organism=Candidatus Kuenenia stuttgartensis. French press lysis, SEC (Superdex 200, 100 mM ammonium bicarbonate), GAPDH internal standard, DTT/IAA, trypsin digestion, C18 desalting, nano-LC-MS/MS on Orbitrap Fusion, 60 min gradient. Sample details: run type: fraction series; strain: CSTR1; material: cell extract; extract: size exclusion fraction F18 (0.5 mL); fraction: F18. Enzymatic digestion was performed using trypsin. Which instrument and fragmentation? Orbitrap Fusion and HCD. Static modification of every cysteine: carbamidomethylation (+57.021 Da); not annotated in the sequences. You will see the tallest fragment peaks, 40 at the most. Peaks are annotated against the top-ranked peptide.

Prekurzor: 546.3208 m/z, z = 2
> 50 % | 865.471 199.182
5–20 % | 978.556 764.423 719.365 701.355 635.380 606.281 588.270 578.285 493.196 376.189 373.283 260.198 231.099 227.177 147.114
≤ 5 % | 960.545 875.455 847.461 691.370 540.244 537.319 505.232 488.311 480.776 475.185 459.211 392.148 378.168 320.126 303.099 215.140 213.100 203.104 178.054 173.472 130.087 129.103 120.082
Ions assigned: 120.082: immonium F | 129.103: y1-H2O | 130.087: y1-NH3 | 147.114: y1 | 199.182: a2 | 203.104: int. TE-CO | 215.140: int. IT | 227.177: b2 | 231.099: int. TE | 260.198: y2 | 373.283: y3 | 376.189: int. FDL | 378.168: int. TEF | 392.148: int. EFD | 480.776: y8-H2O^2 | 488.311: y4 | 493.196: int. TEFD | 505.232: int. EFDL | 537.319: precursor-H2O^2 | 635.380: y5 | 691.370: a6 | 701.355: b6-H2O | 719.365: b6 | 764.423: y6 | 847.461: y7-H2O | 865.471: y7 | 960.545: y8-H2O | 978.556: y8
Best match: IITEFDLIK [0.99]
PTMs: none; Elemental formula: C52H86N10O15; Mass error: -0.3 ppm; From protein: Putative inosine-5'-monophosphate dehydrogenase related protein II (PAB2191, Q1Q1N9); Protein positions: 52-60; Order not shown by the fragments: none